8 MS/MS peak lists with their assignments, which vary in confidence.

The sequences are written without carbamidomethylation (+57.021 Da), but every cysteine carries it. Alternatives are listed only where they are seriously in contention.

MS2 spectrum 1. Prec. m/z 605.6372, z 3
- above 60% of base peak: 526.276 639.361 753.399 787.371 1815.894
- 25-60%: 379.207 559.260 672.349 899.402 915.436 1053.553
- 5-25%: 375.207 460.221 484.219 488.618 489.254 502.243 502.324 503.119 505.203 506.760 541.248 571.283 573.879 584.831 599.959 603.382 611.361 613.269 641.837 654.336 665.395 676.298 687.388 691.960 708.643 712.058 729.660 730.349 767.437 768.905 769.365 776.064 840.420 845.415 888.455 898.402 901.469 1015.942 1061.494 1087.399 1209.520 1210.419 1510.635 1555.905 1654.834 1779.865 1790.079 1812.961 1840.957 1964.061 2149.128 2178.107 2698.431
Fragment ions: 502.243 -> y3; 559.260 -> y4; 672.349 -> y5; 787.371 -> y6; 915.436 -> y7; 379.207 -> b3; 526.276 -> b4; 639.361 -> b5; 753.399 -> b6; 541.248 -> y4-H2O; 769.365 -> y6-H2O; 898.402 -> y7-NH3; 611.361 -> a5; 599.959 -> parent-NH3+++; 505.203 -> internal NFQD
ID: HQLFINFQDLGW(diox)HK [30%]; else another sequence or form [70%]

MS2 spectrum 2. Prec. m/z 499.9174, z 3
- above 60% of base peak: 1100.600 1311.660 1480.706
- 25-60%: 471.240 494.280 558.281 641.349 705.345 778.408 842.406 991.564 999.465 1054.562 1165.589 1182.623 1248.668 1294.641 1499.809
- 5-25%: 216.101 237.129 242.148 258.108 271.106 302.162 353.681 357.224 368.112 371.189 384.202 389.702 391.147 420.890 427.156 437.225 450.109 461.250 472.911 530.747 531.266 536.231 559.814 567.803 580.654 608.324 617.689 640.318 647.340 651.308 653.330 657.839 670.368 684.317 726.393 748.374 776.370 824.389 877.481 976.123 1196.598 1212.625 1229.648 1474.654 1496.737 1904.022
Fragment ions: 558.281 -> y4; 705.345 -> y5; 842.406 -> y6; 471.240 -> y7++; 1054.562 -> y8; 1182.623 -> y9; 1311.660 -> y10; 357.224 -> y3-CH4SO; 494.280 -> y4-CH4SO; 641.349 -> y5-CH4SO; 778.408 -> y6-CH4SO; 877.481 -> y7-CH4SO; 1165.589 -> y9-NH3; 1294.641 -> y10-NH3; 427.156 -> b3-NH3; 776.370 -> b6-NH3; 530.747 -> b8-NH3++; 371.189 -> internal EQL; 384.202 -> internal VHF
ID: WEQLVHFHVM(ox)R [99%]
Theoretical neutral mass: 1496.7347 Da; Explained intensity: 45%; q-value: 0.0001; Order taken from the database: H8-R11

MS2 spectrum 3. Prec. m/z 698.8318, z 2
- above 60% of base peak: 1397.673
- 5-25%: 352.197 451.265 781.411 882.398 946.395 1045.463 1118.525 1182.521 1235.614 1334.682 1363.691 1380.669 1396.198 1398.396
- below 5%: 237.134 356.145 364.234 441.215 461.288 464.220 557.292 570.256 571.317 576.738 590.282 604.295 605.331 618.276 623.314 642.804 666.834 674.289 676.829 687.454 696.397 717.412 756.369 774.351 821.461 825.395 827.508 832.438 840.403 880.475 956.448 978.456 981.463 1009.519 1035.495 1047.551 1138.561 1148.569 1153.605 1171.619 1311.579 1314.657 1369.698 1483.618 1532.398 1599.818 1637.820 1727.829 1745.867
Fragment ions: 441.215 -> y3; 570.256 -> y4; 774.351 -> y6; 946.395 -> y8; 1045.463 -> y9; 1182.521 -> y10; 352.197 -> b3; 451.265 -> b4; 623.314 -> b6; 956.448 -> b9; 882.398 -> y8-CH4SO; 981.463 -> y9-CH4SO; 1118.525 -> y10-CH4SO; 666.834 -> parent-CH4SO++
ID: TLHVGDGFEFM(ox)K [99%]
Theoretical neutral mass: 1395.6493 Da; Explained intensity: 23%; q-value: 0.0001; Order taken from the database: T1-L2, G5-D6, G7-F8, F10-K12

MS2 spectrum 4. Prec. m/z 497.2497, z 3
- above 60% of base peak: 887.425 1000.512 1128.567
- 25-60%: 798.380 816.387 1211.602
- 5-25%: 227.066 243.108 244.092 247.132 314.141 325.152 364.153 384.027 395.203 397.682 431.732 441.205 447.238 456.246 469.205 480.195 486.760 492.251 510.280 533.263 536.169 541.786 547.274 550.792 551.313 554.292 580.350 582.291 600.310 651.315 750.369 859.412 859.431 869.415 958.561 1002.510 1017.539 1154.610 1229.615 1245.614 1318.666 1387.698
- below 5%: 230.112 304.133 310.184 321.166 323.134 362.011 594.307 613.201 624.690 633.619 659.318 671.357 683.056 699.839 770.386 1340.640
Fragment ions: 469.205 -> b4; 582.291 -> b5; 816.387 -> b7; 887.425 -> b8; 1000.512 -> b9; 1128.567 -> b10; 1229.615 -> b11; 243.108 -> y2-H2O; 244.092 -> y2-NH3; 651.315 -> b6-H2O; 798.380 -> b7-H2O; 869.415 -> b8-H2O; 1211.602 -> b11-H2O; 1340.640 -> b12-NH3; 554.292 -> a5; 859.431 -> a8; 230.112 -> internal QT
ID: GHHHLSFALQTQN [99%]
Theoretical neutral mass: 1488.7222 Da; Explained intensity: 61%; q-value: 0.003; Order taken from the database: G1-H4, S6-F7, Q12-N13

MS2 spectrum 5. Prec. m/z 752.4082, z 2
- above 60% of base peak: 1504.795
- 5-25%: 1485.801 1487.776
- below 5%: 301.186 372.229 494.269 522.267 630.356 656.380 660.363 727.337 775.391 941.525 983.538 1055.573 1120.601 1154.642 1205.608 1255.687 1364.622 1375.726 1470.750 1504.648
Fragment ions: 660.363 -> y7; 775.391 -> y8; 1375.726 -> y13; 630.356 -> b5
ID: KPYIQVDIGGGQTK [85%]; else another sequence or form [15%]
Theoretical neutral mass: 1502.8093 Da; Explained intensity: 4%; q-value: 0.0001; Order taken from the database: P2-Q5, I8-K14

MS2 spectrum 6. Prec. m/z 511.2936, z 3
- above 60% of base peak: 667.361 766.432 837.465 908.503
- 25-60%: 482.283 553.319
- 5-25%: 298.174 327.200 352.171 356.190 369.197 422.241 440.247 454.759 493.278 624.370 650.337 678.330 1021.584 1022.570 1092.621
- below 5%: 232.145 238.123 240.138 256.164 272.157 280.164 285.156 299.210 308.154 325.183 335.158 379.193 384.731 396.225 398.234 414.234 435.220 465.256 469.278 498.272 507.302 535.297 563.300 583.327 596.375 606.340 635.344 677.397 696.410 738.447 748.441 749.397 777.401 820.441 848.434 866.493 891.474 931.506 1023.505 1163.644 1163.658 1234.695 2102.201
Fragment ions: 369.197 -> y3; 482.283 -> y4; 553.319 -> y5; 667.361 -> y6; 837.465 -> y8; 908.503 -> y9; 454.759 -> y9++; 1021.584 -> y10; 1092.621 -> y11; 1234.695 -> y13; 298.174 -> b3; 440.247 -> b5; 624.370 -> b7; 766.432 -> b9; 1163.658 -> b13; 352.171 -> y3-NH3; 465.256 -> y4-NH3; 650.337 -> y6-NH3; 749.397 -> y7-NH3; 820.441 -> y8-NH3; 891.474 -> y9-NH3; 280.164 -> b3-H2O; 422.241 -> b5-H2O; 493.278 -> b6-H2O; 677.397 -> b8-H2O; 748.441 -> b9-H2O; 596.375 -> a7; 738.447 -> a9; 256.164 -> internal IAA; 272.157 -> internal SIA; 285.156 -> internal AVN; 327.200 -> internal IAAA; 356.190 -> internal AAVN
ID: PSIAAAIAAVNALHGR [99%]
Theoretical neutral mass: 1530.8631 Da; Explained intensity: 81%; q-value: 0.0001; Order taken from the database: P1-I3, H14-R16

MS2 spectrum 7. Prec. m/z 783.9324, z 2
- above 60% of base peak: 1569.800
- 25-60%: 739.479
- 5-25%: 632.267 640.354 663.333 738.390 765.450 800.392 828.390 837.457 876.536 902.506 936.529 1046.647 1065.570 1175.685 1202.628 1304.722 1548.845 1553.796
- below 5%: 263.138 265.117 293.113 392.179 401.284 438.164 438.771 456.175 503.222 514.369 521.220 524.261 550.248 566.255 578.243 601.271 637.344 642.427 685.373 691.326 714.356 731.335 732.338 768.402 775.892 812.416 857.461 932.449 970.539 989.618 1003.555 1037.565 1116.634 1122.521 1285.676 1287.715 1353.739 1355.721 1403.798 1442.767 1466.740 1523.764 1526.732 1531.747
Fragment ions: 401.284 -> y3; 514.369 -> y4; 642.427 -> y5; 739.479 -> y6; 876.536 -> y7; 438.771 -> y7++; 989.618 -> y8; 1046.647 -> y9; 1175.685 -> y10; 1304.722 -> y11; 1403.798 -> y12; 263.138 -> b2; 392.179 -> b3; 521.220 -> b4; 578.243 -> b5; 691.326 -> b6; 828.390 -> b7; 550.248 -> a5; 663.333 -> a6; 800.392 -> a7
ID: YVEEGLHPQIIIR [99%]
Theoretical neutral mass: 1565.8566 Da; Explained intensity: 33%; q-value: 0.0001; Order taken from the database: I11-R13

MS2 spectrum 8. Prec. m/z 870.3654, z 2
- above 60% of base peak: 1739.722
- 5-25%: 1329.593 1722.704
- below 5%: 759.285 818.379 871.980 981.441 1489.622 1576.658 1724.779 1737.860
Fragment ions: 818.379 -> y6; 981.441 -> y7; 1329.593 -> y10; 1489.622 -> y11; 1576.658 -> y12; 759.285 -> b6; 1739.722 -> parent
ID: YSCPNHYEDYVHR [90%]
Theoretical neutral mass: 1738.7158 Da; Explained intensity: 92%; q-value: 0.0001; Order taken from the database: P4-H6, E8-R13

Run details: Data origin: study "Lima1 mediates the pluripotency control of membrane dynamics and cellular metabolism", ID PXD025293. Origin (species): Mus musculus. Proteins were subjected to digestion with trypsin. Instrument | timsTOF Pro. Peaks come from MaxQuant's processed lists, in which most multiply charged fragments are given as 1+.